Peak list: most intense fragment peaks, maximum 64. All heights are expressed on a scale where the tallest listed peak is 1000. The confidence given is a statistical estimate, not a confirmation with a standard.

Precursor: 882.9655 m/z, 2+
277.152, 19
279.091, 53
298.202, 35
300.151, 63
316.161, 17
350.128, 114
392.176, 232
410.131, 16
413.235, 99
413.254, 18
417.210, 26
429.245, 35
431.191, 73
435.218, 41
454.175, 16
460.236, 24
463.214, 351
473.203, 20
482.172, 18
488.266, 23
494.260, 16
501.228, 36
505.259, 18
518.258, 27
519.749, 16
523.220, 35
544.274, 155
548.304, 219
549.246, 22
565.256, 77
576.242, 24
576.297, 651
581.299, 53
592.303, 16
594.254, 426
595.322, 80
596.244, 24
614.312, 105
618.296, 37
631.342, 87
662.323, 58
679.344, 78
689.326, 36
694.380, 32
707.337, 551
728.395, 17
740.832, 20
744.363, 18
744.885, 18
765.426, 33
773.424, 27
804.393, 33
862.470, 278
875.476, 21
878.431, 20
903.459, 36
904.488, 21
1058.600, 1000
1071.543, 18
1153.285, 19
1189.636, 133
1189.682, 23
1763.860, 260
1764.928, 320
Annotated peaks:
494.26 y4+
581.30 y5+
694.38 y6+
765.43 y7+
862.47 y8+
1058.60 y10+
1189.64 y11+
595.32 y11++
744.89 y14++
277.15 b2+
392.18 b3+
463.21 b4+
576.30 b5+
707.34 b6+
804.39 b7+
903.46 b8+
1071.54 b10+
689.33 b6-H2O+
435.22 a4+
548.30 a5+
679.34 a6+
1764.93 parent+
300.15 internal-DAL
350.13 internal-YDA
431.19 internal-DALM
Best match: IYDALMPVPALSFATR (high)
Bonds covered: 11 of 15
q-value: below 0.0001
Neutral mass: 1763.916 Da
Residues the ladder does not order: I1-Y2, F13-R16

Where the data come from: The proteins were cleaved with trypsin.